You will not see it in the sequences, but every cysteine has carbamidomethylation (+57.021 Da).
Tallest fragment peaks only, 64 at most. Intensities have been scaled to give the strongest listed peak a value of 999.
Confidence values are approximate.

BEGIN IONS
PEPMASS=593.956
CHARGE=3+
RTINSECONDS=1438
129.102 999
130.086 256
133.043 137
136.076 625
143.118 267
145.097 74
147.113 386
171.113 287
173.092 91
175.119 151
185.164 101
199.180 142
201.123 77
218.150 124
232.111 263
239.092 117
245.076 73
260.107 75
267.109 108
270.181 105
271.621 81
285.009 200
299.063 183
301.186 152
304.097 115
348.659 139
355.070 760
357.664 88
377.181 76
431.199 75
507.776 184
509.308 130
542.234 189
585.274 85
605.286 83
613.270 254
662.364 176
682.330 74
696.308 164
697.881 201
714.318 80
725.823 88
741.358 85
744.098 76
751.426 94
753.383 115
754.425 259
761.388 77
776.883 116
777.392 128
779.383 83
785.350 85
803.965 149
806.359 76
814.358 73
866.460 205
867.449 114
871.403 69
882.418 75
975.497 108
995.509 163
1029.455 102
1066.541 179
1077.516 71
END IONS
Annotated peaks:
147.113 y1
509.308 y4
751.426 y6
866.460 y7
995.509 y8
1066.541 y9
267.109 b2
542.234 b4
271.621 b4^2
613.270 b5
714.318 b6
357.664 b6^2
785.350 b7
129.102 y1-H2O
130.086 y1-NH3
696.308 b6-H2O
348.659 b6-H2O^2
585.274 a5
Peptide call: HEFQATAEDELSFKK 99%
Theoretical neutral mass: 1778.8475 Da; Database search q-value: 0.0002; Neutral mass: 1778.846 Da

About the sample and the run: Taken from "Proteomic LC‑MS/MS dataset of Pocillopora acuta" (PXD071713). Organism: Pocillopora acuta. The study asks which coral proteins change at the onset of metamorphosis, from swimming planula to the metamorphosis-committed settler (stage 4). Pools of larvae from distinct brooding Pocillopora acuta parent colonies were sampled at both stages to consider maternal carry-over effects. Experimental condition: material: whole larvae (pool of 10); time: stage 4 settler. The proteins had been digested by trypsin. Mass spectrometer Q Exactive HF, fragmentation HCD.